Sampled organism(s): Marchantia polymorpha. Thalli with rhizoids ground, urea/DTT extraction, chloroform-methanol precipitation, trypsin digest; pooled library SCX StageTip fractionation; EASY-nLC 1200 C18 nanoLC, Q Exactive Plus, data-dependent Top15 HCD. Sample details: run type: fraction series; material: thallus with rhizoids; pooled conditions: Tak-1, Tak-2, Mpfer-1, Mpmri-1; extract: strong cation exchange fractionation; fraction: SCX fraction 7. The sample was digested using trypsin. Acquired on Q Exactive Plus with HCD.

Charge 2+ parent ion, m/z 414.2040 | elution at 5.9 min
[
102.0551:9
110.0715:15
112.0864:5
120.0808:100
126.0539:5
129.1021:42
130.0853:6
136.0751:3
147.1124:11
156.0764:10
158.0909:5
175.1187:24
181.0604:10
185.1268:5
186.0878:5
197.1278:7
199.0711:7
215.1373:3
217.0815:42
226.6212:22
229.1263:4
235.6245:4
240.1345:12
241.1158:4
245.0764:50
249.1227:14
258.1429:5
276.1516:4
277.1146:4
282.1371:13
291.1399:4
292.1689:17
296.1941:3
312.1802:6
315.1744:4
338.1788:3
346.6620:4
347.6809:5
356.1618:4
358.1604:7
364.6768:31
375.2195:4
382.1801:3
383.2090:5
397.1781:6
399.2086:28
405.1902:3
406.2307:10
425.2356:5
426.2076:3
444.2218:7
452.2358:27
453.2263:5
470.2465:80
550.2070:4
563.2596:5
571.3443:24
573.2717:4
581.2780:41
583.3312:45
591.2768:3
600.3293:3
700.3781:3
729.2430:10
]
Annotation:
m/z 175.1187: y1
m/z 312.1802: y2
m/z 399.2086: y3
m/z 470.2465: y4
m/z 235.6245: y4 2+
m/z 583.3312: y5
m/z 292.1689: y5 2+
m/z 245.0764: b2
m/z 358.1604: b3
m/z 158.0909: y1-NH3
m/z 382.1801: y3-NH3
m/z 452.2358: y4-H2O
m/z 226.6212: y4-H2O 2+
m/z 347.6809: y6-H2O 2+
m/z 217.0815: a2
m/z 185.1268: internal-IA
m/z 102.0551: E immonium
m/z 110.0715: H immonium
m/z 112.0864: R-NH3 immonium
Peptide: DEIASHR
Confidence in the match: firm
Competing matches: none found
PTMs: none; Precursor error: +0.1 ppm; Share of listed intensity explained: 46%; Bond coverage: 5 of 6; Order not shown by the fragments: D1-E2